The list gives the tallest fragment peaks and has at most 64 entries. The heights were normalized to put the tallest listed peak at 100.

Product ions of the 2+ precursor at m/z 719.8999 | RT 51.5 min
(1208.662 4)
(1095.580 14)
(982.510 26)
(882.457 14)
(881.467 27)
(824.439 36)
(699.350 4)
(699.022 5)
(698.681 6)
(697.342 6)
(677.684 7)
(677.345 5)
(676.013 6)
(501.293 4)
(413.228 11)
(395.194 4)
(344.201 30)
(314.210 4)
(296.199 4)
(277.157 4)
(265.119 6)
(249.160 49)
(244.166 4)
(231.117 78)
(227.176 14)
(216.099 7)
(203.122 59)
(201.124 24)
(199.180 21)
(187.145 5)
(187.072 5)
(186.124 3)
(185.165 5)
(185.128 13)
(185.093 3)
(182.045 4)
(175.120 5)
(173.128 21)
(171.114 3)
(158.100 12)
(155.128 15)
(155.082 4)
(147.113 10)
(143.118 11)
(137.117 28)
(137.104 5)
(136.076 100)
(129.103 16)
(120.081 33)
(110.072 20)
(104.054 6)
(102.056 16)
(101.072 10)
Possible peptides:
- MVIITGPPEAQFK[+8.0142] (confident)
Monoisotopic mass: 1437.7781 Da; Intensity explained: 53%; Bonds covered: 7 of 12; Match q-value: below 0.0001; Neutral mass: 1437.785 Da; Residues whose order the peaks leave open: M1-V2, P7-E9, A10-F12
Peak labels:
(1208.662 4) (y11)
(1095.580 14) (y10)
(982.510 26) (y9)
(882.457 14) (?)
(881.467 27) (y8)
(824.439 36) (y7)
(699.350 4) (?)
(699.022 5) (?)
(698.681 6) (?)
(697.342 6) (?)
(677.684 7) (?)
(677.345 5) (?)
(676.013 6) (?)
(501.293 4) (y4)
(413.228 11) (y3-NH3)
(395.194 4) (internal PPEA)
(344.201 30) (b3)
(314.210 4) (?)
(296.199 4) (?)
(277.157 4) (?)
(265.119 6) (?)
(249.160 49) (?)
(244.166 4) (?)
(231.117 78) (b2)
(227.176 14) (internal II)
(216.099 7) (?)
(203.122 59) (a2)
(201.124 24) (?)
(199.180 21) (internal II-CO)
(187.145 5) (?)
(187.072 5) (?)
(186.124 3) (?)
(185.165 5) (?)
(185.128 13) (?)
(185.093 3) (?)
(182.045 4) (?)
(175.120 5) (?)
(173.128 21) (?)
(171.114 3) (?)
(158.100 12) (?)
(155.128 15) (y1)
(155.082 4) (internal GP)
(147.113 10) (?)
(143.118 11) (?)
(137.117 28) (y1-H2O)
(137.104 5) (?)
(136.076 100) (?)
(129.103 16) (?)
(120.081 33) (immonium F)
(110.072 20) (?)
(104.054 6) (immonium M)
(102.056 16) (immonium E)
(101.072 10) (immonium Q)

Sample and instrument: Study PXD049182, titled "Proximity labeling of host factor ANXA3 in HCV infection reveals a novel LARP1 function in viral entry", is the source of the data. The sample: organism: Homo sapiens; hepatitis C virus; strain: Huh7.5; material: cell lysate streptavidin pull-down; extract: biotinylated proteins, streptavidin enrichment, in-gel trypsin digest. Enzyme: trypsin. Fragmentation was carried out by HCD, with Q Exactive as the instrument.